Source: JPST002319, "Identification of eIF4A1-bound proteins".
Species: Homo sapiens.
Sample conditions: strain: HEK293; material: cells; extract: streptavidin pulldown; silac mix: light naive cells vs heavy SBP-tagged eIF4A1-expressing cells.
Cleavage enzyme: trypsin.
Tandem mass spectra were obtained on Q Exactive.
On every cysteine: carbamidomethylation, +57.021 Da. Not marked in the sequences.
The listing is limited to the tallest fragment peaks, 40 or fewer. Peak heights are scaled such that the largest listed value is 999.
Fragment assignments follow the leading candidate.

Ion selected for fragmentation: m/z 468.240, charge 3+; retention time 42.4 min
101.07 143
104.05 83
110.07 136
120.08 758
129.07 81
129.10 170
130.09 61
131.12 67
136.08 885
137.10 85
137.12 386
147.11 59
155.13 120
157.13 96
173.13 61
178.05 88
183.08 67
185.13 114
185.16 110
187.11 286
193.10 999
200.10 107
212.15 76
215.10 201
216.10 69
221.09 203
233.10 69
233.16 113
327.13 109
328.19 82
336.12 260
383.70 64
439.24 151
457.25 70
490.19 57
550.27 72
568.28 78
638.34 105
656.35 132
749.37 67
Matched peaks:
155.13 y1
212.15 y2
457.25 y5
656.35 y7
221.09 b2
336.12 b3
137.12 y1-H2O
439.24 y5-H2O
568.28 y6-NH3
638.34 y7-H2O
383.70 y8-H2O^2+
193.10 a2
157.13 int. IA-CO
185.13 int. IA
187.11 int. DV-CO
200.10 int. AQ
215.10 int. DV
216.10 int. QS
328.19 int. DVI
101.07 imm. Q
136.08 imm. Y
Proposed sequence: GYDVIAQAQSGTGK[Label:13C(6)15N(2)] 90%
Modifications: a heavy SILAC label on K14
Bond coverage: 6 of 13
Observed mass: 1401.698 Da